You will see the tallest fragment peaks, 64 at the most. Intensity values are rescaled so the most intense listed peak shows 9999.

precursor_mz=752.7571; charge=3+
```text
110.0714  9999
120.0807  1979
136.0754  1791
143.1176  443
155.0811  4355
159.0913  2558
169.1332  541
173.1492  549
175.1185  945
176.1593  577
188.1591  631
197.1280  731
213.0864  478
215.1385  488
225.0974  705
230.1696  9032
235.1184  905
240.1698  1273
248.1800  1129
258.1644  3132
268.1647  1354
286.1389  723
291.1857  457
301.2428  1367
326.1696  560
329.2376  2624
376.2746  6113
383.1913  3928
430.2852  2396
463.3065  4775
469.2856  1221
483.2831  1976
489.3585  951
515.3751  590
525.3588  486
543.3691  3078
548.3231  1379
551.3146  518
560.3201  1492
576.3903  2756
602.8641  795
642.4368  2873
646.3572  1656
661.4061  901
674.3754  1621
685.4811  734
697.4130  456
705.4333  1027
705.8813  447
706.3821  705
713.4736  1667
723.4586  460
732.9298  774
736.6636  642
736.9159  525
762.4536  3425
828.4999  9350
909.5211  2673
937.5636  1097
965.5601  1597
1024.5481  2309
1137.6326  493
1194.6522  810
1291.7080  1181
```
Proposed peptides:
- (tmt)-VTIVADHPGIDFGELSK(tmt) (confidence 99%)
Theoretical neutral mass: 2255.2567 Da; Explained intensity: 80%; Cleavages seen: 16 of 16; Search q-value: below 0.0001; Protein match: High mobility group protein 2-like 1 (Hmgxb4, Q80Y32); Protein positions: 416-432; Protein's organism: Mus musculus; Observed mass: 2255.249 Da; Order not shown by the fragments: none
Explained peaks: imm(H) 110.0714, imm(F) 120.0807, internal PG 155.0811, internal TI-H2O 197.1280, internal TI 215.1385, whole tag 230.1696, internal HP 235.1184, internal PGI 268.1647, internal VAD 286.1389, a1 301.2428, b1 329.2376, y1 376.2746, internal PGID 383.1913, b2 430.2852, y2 463.3065, b7^2 483.2831, a3 515.3751, b3-H2O 525.3588, b3 543.3691, b9-H2O^2 551.3146, b9^2 560.3201, y3 576.3903, b4 642.4368, y10^2 646.3572, b11^2 674.3754, a5 685.4811, y4 705.4333, y11-H2O^2 705.8813, y11-H2O^2 13C 706.3821, b5 713.4736, y5 762.4536, b6 828.4999, y6 909.5211, a7 937.5636, b7 965.5601, y7 1024.5481, y8 1137.6326, y9 1194.6522, y10 1291.7080

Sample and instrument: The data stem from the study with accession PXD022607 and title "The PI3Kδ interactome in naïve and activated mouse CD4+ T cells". The sample was sourced from Mus musculus. Experimental condition: material: CD4+ T cell blasts; extract: streptavidin affinity purification; mixed: p110δ-AviTag vs control pull-down, unstimulated vs TCR-stimulated. Digestion protease: trypsin. Instrument: Q Exactive Plus; fragmentation: HCD.